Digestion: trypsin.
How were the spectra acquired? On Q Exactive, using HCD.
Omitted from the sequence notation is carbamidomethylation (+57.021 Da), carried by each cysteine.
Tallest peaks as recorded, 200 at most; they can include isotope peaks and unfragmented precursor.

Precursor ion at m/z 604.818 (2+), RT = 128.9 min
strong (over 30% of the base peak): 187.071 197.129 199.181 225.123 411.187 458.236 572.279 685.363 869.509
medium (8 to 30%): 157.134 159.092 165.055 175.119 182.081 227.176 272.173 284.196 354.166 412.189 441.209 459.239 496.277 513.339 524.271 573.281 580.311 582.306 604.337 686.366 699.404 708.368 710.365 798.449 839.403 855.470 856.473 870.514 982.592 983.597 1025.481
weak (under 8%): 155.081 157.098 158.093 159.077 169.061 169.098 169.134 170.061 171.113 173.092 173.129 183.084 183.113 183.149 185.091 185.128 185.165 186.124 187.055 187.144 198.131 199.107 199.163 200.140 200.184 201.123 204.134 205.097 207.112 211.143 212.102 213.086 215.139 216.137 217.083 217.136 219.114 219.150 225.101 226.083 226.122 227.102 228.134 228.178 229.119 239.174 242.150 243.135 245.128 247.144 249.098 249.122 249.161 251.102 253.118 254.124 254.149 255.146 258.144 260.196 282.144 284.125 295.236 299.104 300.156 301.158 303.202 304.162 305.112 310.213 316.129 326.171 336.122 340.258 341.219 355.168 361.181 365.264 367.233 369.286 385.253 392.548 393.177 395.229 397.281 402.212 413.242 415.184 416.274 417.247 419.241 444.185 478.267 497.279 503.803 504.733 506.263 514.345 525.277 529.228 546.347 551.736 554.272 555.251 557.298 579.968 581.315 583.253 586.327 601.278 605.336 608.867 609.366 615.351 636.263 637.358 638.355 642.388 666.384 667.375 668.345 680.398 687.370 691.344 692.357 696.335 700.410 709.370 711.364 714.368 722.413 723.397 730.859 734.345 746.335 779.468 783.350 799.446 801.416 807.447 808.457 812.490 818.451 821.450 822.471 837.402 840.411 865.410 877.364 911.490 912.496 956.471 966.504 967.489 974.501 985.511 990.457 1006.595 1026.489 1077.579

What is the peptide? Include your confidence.
1. (-17.03)-QIEGLLNPGER (confidence 99%)

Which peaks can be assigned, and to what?
mz,ion
155.08,internal-PG
158.09,y1-NH3
159.08,internal-EG-CO
169.06,internal-EG-H2O
171.11,internal-GL
175.12,y1
187.07,internal-EG
197.13,a2
198.13,a2 M+1
200.14,internal-LN-CO
207.11,b2-H2O
212.10,internal-NP
215.14,internal-IE-CO
225.12,b2
228.13,internal-LN
243.14,internal-IE
282.14,internal-IEG-H2O
284.13,internal-PGE
284.20,internal-GLL
300.16,internal-IEG
301.16,internal-IEG M+1
304.16,y2
326.17,a3
341.22,internal-LLN
354.17,b3
355.17,b3 M+1
361.18,y3
393.18,b4-H2O
411.19,b4
412.19,b4 M+1
413.24,internal-IEGL
441.21,y4-NH3
458.24,y4
459.24,y4 M+1
496.28,a5
497.28,a5 M+1
506.26,b5-H2O
524.27,b5
525.28,b5 M+1
554.27,y5-H2O
555.25,y5-NH3
572.28,y5
573.28,y5 M+1
637.36,b6
685.36,y6
686.37,y6 M+1
687.37,y6 M+2
798.45,y7
799.45,y7 M+1
855.47,y8
856.47,y8 M+1
966.50,y9-H2O
967.49,y9-NH3
Probably co-isolated: LLLGIGEPLVGK, 2+, precursor 604.88. Ions: y2 204.13, b2 227.18, y3 303.20, b3 340.26, b4 397.28, y5 513.34, y7 699.40, y8 812.49, y9 869.51, y10 982.59